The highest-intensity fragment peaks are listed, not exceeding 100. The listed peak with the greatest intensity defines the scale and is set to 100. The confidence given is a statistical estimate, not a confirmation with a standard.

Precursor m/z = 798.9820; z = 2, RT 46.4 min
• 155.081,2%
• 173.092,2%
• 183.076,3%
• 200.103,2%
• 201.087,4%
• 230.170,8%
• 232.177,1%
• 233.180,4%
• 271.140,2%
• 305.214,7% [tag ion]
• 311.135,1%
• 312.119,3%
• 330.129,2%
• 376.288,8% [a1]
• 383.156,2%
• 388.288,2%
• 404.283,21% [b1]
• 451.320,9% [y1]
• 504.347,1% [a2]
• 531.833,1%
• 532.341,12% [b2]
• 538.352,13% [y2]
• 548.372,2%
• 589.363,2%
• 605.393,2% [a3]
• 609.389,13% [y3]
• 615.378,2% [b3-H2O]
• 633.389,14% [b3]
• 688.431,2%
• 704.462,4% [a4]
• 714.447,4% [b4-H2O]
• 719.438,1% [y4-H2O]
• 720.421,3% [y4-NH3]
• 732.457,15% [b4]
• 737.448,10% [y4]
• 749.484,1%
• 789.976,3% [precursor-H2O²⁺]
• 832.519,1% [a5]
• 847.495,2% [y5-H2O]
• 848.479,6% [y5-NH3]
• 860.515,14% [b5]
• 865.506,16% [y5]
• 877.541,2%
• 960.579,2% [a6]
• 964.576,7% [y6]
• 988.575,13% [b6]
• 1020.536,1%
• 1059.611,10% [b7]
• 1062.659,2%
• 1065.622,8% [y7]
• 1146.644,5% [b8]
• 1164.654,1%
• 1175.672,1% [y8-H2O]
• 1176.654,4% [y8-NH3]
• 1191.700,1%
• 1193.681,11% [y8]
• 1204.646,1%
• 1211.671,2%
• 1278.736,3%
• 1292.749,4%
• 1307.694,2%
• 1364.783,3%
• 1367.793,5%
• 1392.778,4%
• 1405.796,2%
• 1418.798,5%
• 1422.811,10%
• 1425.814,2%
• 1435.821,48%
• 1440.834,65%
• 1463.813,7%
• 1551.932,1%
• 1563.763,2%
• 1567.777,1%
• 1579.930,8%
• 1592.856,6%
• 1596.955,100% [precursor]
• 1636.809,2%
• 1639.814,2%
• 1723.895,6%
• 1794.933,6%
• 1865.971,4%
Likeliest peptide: (tmtpro)-VQTVQQASK(tmtpro)
Estimated confidence: very high, 99%
Calculated monoisotopic mass: 1595.9492 Da
Precursor mass error: +0.2 ppm
Intensity explained: 57%
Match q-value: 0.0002
Source protein: Latexin (Lxn, Q64361)
Residues: 35-43
Precursor neutral mass: 1595.949 Da
Residues the ladder does not order: none

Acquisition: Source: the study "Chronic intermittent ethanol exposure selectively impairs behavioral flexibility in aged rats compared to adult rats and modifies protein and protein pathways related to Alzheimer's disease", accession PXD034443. Organism of origin: Rattus norvegicus. Sample details: material: hippocampus; time: young adult (8 weeks old at start); tmt mix: ethanol gavage and water gavage rats; fraction: 8. Protein digestion was performed with trypsin. Source instrument: Q Exactive HF.